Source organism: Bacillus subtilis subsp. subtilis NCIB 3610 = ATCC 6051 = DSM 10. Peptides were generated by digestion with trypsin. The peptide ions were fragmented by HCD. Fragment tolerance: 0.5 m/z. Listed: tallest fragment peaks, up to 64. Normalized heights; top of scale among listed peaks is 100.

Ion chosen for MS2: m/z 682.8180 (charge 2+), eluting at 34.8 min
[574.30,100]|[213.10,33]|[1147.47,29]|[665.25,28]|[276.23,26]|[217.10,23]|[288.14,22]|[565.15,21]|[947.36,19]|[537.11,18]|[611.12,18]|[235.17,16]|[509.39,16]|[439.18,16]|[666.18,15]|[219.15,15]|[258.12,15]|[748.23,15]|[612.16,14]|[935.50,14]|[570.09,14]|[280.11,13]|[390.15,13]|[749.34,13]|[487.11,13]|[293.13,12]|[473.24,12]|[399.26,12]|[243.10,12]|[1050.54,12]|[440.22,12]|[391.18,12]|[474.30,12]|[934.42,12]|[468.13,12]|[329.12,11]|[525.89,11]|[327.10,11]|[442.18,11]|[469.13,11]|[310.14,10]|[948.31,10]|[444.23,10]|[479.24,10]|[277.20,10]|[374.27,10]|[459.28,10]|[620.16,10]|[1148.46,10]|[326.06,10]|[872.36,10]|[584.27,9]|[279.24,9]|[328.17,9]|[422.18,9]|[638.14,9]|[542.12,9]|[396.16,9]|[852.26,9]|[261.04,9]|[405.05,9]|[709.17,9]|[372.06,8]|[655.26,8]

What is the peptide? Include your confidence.
AFPDWHTAYEK
Chance of being right: 0.99

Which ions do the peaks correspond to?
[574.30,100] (none)|[213.10,33] (none)|[1147.47,29] (none)|[665.25,28] (none)|[276.23,26] (y2)|[217.10,23] (none)|[288.14,22] (a3)|[565.15,21] (none)|[947.36,19] (none)|[537.11,18] (none)|[611.12,18] (y5)|[235.17,16] (none)|[509.39,16] (none)|[439.18,16] (y3)|[666.18,15] (none)|[219.15,15] (b2)|[258.12,15] (y2-H2O)|[748.23,15] (y6)|[612.16,14] (none)|[935.50,14] (none)|[570.09,14] (none)|[280.11,13] (none)|[390.15,13] (none)|[749.34,13] (none)|[487.11,13] (none)|[293.13,12] (none)|[473.24,12] (none)|[399.26,12] (none)|[243.10,12] (none)|[1050.54,12] (none)|[440.22,12] (none)|[391.18,12] (none)|[474.30,12] (none)|[934.42,12] (y7)|[468.13,12] (none)|[329.12,11] (none)|[525.89,11] (none)|[327.10,11] (none)|[442.18,11] (none)|[469.13,11] (none)|[310.14,10] (none)|[948.31,10] (none)|[444.23,10] (none)|[479.24,10] (none)|[277.20,10] (none)|[374.27,10] (none)|[459.28,10] (none)|[620.16,10] (none)|[1148.46,10] (none)|[326.06,10] (none)|[872.36,10] (none)|[584.27,9] (none)|[279.24,9] (none)|[328.17,9] (none)|[422.18,9] (y3-NH3)|[638.14,9] (none)|[542.12,9] (none)|[396.16,9] (none)|[852.26,9] (none)|[261.04,9] (none)|[405.05,9] (none)|[709.17,9] (none)|[372.06,8] (none)|[655.26,8] (none)

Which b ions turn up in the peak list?
b2.

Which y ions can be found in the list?
y2, y3, y5, y6 and y7.

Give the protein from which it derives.
Putative acyl-CoA thioesterase YneP (yneP, Q45061), residues 125 to 135.